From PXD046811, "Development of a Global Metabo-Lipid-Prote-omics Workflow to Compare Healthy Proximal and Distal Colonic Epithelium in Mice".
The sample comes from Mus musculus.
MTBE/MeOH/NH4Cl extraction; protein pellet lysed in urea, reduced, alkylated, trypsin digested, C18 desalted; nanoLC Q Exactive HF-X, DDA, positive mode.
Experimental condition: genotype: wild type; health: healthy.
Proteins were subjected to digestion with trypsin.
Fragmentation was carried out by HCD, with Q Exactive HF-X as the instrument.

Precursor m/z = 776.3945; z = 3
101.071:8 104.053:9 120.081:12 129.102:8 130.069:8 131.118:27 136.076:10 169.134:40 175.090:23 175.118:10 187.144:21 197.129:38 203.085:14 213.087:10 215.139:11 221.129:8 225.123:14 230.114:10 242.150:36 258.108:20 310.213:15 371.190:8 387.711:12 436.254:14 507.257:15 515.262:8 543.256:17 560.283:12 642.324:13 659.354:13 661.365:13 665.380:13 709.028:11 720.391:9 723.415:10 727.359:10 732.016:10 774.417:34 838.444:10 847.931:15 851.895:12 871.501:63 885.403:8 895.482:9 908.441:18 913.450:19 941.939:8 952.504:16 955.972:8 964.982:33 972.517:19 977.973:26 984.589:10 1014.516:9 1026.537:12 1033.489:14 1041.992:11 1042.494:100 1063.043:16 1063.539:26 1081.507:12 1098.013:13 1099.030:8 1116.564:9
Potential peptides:
* MAPVILTC[Carbamidomethyl]HSTGSPTPAVSWSK (confidence 0.90)
Mods: carbamidomethylation on C8
Calculated monoisotopic mass: 2326.1450 Da
Explained intensity: 28%
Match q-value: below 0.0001
Observed mass: 2326.162 Da
Identified fragments:
- y4, 507.257
- y7, 774.417
- y7 2+, 387.711
- y9, 972.517
- y11, 1116.564
- y16 2+, 851.895
- y17 2+, 908.441
- y18 2+, 964.982
- y19 2+, 1014.516
- y20 2+, 1063.043
- y20 3+, 709.028
- b2, 203.085
- y1-H2O, 129.102
- y6-H2O, 659.354
- y18-H2O 2+, 955.972
- a2, 175.090
- internal PVI, 310.213
- immonium M, 104.053
- y20 2+ iso1, 1063.539